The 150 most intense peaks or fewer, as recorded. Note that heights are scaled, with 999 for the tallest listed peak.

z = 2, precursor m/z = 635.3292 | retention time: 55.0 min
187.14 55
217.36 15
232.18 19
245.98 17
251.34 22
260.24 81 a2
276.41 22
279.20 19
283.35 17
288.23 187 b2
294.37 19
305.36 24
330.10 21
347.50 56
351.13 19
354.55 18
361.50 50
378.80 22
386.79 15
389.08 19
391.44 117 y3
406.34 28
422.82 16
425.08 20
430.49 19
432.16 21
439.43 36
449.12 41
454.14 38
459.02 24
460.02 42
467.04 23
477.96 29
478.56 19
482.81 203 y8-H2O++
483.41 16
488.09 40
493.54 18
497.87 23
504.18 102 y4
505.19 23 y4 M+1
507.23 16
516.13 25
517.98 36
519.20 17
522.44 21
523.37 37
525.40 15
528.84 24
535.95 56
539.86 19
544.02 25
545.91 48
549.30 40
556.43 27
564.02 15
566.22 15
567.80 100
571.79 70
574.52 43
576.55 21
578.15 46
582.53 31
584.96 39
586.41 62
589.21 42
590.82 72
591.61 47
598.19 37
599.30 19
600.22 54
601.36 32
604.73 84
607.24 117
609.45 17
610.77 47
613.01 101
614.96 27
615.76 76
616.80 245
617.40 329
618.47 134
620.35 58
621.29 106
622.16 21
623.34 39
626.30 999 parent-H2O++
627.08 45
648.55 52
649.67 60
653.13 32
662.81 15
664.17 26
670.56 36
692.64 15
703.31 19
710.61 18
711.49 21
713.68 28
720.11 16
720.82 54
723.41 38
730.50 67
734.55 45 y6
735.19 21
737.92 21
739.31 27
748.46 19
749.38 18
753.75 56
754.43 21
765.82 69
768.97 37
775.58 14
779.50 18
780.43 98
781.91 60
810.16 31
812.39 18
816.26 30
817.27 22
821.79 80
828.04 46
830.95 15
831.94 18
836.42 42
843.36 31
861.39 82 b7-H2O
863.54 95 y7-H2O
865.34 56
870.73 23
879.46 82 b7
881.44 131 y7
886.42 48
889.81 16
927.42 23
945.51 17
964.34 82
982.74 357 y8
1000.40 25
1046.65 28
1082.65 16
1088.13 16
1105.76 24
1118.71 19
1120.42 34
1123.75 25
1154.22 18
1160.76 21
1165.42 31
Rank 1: TWTFTELPFK
Match confidence: near certain, 99%
Molecular formula: C63H88N12O16
Intensity explained: 32%
Backbone bonds with an ion: 5 of 9
Neutral mass: 1268.644 Da

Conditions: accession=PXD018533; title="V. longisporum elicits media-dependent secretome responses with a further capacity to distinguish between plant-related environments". Sample from Verticillium longisporum. Experimental condition: strain: Vl43; material: culture supernatant (exoproteome); medium: simulated xylem medium; time: 4 days in test medium after 4 days pre-culture. The proteins underwent trypsin digestion. Spectra were recorded on LTQ Orbitrap Velos using CID fragmentation. Expect fragment mass errors of up to 0.5 m/z.